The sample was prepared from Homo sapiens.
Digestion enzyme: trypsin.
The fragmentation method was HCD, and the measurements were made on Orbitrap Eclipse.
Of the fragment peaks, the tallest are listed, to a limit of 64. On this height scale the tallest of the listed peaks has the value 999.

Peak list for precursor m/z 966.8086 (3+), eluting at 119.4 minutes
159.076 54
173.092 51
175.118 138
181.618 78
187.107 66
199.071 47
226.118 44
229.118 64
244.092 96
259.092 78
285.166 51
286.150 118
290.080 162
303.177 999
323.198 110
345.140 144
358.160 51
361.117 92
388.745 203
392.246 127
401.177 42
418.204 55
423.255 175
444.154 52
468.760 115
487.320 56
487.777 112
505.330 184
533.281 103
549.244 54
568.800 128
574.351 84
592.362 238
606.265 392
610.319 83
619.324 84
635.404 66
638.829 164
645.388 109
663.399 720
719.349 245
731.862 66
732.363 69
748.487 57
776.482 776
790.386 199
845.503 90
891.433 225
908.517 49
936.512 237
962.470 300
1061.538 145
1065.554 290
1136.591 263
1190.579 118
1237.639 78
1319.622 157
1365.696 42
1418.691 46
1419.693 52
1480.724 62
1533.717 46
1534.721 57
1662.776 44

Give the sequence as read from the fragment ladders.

For the precursor at m/z 966.8086 in charge state 3+, the neutral mass is 2897.404 Da.

Reading the y ions from the C-terminus, with water plus a proton (19.018) as the start:
y1 175.118: +156.100 = R
y2 303.177: +128.059 = Q
y3 418.204: +115.027 = D
y4 549.244: +131.040 = M
y5 606.265: +57.021 = G
y6 719.349: +113.084 = L/I
y7 790.386: +71.037 = A
y8 891.433: +101.047 = T
y9 962.470: +71.037 = A
y10 1061.538: +99.068 = V
y11 1190.579: +129.041 = E
y12 1319.622: +129.043 = E
y13 1418.691: +99.069 = V
y14 1533.717: +115.026 = D
The whole peptide (MH+) lies 1364.69 above the last y ion, matching an unread stretch

b series from the N-terminal end, starting value H+ (1.007):
b1 392.246: +391.239 = S with the terminal +304.21
b2 505.330: +113.084 = L/I
b3 592.362: +87.032 = S
b4 663.399: +71.037 = A
b5 776.482: +113.083 = L/I
b6 936.512: +160.030 = C(+57.02)
b7 1065.554: +129.042 = E
b8 1136.591: +71.037 = A
b9 1237.639: +101.048 = T
b(n) 1365.696: +128.057 = tentatively Q, or A + G, order unknown
b(n) 1480.724: +115.028 = D

So far the sequence reads (tmtpro)-SLSALC(cam)EAT[128.057]DVEEVATALGMDQR, with masses in place of the unread parts. L = Leu or Ile.

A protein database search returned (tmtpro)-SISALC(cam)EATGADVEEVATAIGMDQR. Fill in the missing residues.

- GA: calculated 128.059, observed 128.057
Peptide mass: 2897.407 Da (calculated).

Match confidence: 0.99
Assignments:
159.076,int SA
173.092,int AT
175.118,y1
229.118,int VE
244.092,int DQ
259.092,int EE
285.166,y2-18
286.150,y2-17
290.080,int C(cam)E
303.177,y2
345.140,int TGAD
358.160,int VEE
361.117,int C(cam)EA
392.246,b1
401.177,y3-17
418.204,y3
487.320,b2-18
505.330,b2
549.244,y4
574.351,b3-18
592.362,b3
606.265,y5
635.404,a4
645.388,b4-18
663.399,b4
719.349,y6
748.487,a5
776.482,b5
790.386,y7
891.433,y8
908.517,a6
936.512,b6
962.470,y9
1061.538,y10
1065.554,b7
1136.591,b8
1190.579,y11
1237.639,b9
1319.622,y12
1365.696,b11
1418.691,y13
1419.693,y13 M+1
1480.724,b12
1533.717,y14
1534.721,y14 M+1